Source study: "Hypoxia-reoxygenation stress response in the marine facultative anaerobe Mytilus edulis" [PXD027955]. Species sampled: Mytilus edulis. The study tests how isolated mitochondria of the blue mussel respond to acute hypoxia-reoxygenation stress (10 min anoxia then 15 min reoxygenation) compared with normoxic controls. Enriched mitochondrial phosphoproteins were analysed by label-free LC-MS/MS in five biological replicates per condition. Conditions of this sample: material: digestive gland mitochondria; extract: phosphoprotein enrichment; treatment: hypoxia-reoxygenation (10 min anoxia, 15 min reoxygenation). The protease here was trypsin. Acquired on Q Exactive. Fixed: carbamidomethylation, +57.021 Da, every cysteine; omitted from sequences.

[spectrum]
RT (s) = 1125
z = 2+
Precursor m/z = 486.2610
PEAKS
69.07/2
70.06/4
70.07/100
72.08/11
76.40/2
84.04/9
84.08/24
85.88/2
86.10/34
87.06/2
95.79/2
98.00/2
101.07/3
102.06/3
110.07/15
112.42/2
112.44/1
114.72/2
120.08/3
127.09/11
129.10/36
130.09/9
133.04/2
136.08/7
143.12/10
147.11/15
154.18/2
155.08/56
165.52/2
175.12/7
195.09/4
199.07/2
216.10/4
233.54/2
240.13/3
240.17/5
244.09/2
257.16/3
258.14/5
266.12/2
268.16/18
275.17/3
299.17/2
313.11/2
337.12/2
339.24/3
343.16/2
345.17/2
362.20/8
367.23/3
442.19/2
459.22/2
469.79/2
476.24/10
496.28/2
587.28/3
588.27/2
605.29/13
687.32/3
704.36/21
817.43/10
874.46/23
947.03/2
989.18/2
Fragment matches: y1 +K (147.11), y2 +Q (275.17), y3 +S (362.20), y4 +N (476.24), y5 +E (605.29), y6 +V (704.36), y7 +I (817.43), y8 +G (874.46), b2 +PG (155.08), b3 +I (268.16), b4 +V (367.23), b5 +E (496.28), y1-H2O (129.10), y1-NH3 (130.09), y2-H2O (257.16), y2-NH3 (258.14), y3-NH3 (345.17), y4-NH3 (459.22), y5-H2O (587.28), y5-NH3 (588.27), a2 (127.09), a3 (240.17), a4 (339.24), internal SQ (216.10), internal EN (244.09), internal VEN (343.16), imm P (70.07), imm V (72.08), imm E-H2O (84.04), imm K-NH3 (84.08), imm L/I (86.10), imm N (87.06), imm Q (101.07), imm E (102.06)
Suggested sequence: PGIVENSQK
Estimated probability: 0.99
Error: -0.9 ppm
Share of listed intensity explained: 83%
Protein: YWHAB_Q_Z (MEDL_42393, A0A8S3TGS3)
Residues: 147-155
Organism: Mytilus edulis
Neutral mass: 970.507 Da
Stretches of unproven order: none